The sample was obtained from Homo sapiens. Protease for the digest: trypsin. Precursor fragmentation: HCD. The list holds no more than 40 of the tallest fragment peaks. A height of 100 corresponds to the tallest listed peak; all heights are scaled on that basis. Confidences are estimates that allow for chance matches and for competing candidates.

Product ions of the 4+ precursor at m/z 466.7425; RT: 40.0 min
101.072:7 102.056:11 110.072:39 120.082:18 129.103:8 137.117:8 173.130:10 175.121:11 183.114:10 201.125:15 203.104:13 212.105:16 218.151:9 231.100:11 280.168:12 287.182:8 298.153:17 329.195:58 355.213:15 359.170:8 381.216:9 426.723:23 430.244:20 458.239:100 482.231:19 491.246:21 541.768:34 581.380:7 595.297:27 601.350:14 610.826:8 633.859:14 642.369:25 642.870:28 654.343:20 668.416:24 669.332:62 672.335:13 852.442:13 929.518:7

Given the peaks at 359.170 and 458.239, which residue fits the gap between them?
They sit 99.069 apart, and that matches valine (V) (residue mass 99.068).

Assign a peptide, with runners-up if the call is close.
DRSVPNLTEGSLHEPGR - very high, 99%

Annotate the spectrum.
458.239 -> b4, 669.332 -> b6, 329.195 -> y3, 110.072 -> imm H, 541.768 -> y10(2+), 595.297 -> y5, 426.723 -> y8(2+), 491.246 -> y9(2+), 430.244 -> a4, 298.153 -> y5(2+), 212.105 -> internal PN, 201.125 -> internal SL, 852.442 -> y8, 203.104 -> internal TE-CO, 231.100 -> internal TE, 102.056 -> imm E, 175.121 -> y1, 173.130 -> internal SL-CO, 183.114 -> internal SL-H2O, 359.170 -> b3

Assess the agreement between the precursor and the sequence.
+9.3 ppm, based on a calculated m/z of 466.7381.

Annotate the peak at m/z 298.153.
For m/z 298.153, the assignment is y5(2+): the last 5 residues (HEPGR), charge 2+.